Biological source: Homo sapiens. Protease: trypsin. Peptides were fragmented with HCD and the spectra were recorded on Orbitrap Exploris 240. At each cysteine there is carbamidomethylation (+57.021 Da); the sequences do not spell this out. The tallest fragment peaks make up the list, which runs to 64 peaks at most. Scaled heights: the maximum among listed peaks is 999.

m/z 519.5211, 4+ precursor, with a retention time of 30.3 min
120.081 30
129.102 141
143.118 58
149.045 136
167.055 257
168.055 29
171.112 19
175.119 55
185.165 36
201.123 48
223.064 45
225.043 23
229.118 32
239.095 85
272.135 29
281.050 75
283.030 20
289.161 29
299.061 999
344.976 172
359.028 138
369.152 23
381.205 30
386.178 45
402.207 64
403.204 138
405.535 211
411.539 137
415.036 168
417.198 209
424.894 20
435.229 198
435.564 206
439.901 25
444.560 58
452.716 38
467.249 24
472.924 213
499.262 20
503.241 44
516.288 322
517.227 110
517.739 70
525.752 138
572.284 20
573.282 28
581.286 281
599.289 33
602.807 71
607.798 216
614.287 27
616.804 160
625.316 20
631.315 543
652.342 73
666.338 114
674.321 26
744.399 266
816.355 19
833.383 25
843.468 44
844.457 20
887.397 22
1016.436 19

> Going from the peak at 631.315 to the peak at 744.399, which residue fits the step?
Measured gap 113.084 versus residue mass 113.084: a match to leucine or isoleucine (L/I).

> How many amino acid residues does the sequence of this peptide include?
Residue count: 17.

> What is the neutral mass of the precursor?
Multiplying (m/z − 1.00728) by 4 gives a neutral mass of 2074.055 Da.

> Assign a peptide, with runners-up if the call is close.
FRREEDAEKAVIDLNNR
Match probability: 99%

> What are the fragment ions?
[(120.081, "immonium F"), (143.118, "AV-CO internal"), (171.112, "AV internal"), (175.119, "y1"), (201.123, "ID-CO internal"), (229.118, "ID internal"), (272.135, "y2-NH3"), (289.161, "y2"), (386.178, "y3-NH3"), (403.204, "y3"), (411.539, "b10^3"), (417.198, "b6^2"), (444.560, "b11^3"), (452.716, "b7^2"), (499.262, "y4-NH3"), (516.288, "y4"), (581.286, "b9^2"), (607.798, "b10-H2O^2"), (614.287, "y5-NH3"), (616.804, "b10^2"), (631.315, "y5"), (666.338, "b11^2"), (744.399, "y6"), (816.355, "b6-NH3"), (833.383, "b6"), (843.468, "y7"), (887.397, "b7-NH3"), (1016.436, "b8-NH3")]

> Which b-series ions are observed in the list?
b6, b7, b9, b10 and b11.

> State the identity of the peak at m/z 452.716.
The peak at m/z 452.716 is assigned to b7^2, which represents the first 7 residues (FRREEDA), charge 2+.

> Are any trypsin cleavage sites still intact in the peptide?
Cleavage was missed after R2, R3 and K9, for a total of 3.